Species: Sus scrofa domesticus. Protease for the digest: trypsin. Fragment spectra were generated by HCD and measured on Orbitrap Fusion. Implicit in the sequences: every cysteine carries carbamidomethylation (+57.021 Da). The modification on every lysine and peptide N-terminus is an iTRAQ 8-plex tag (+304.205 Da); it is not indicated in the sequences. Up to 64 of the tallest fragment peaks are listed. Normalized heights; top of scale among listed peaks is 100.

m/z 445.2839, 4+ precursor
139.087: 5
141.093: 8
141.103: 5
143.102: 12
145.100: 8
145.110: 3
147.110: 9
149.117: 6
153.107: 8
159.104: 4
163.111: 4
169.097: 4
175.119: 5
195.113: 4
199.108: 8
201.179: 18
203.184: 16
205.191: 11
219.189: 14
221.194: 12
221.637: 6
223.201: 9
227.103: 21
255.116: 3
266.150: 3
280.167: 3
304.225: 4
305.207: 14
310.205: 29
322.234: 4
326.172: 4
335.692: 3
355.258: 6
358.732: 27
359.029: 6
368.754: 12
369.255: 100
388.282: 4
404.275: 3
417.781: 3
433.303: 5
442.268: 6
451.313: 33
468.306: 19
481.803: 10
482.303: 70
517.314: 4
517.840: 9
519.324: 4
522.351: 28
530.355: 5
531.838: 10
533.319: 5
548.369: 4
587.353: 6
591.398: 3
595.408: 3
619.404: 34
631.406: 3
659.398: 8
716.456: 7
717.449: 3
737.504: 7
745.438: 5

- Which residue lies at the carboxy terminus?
  K = lysine.

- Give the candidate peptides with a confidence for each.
  KPEVPPAK
How sure: 0.99
Competing matches: none found

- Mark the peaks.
  y1: 451.313
y2: 522.351
y3: 619.404
y3++: 310.205
y4: 716.456
y4++: 358.732
b1: 737.504
b1++: 369.255
b2++: 417.781
b3++: 482.303
b4++: 531.838
y1-H2O: 433.303
int PA-CO: 141.103
int PA: 169.097
int PP: 195.113
int PE: 227.103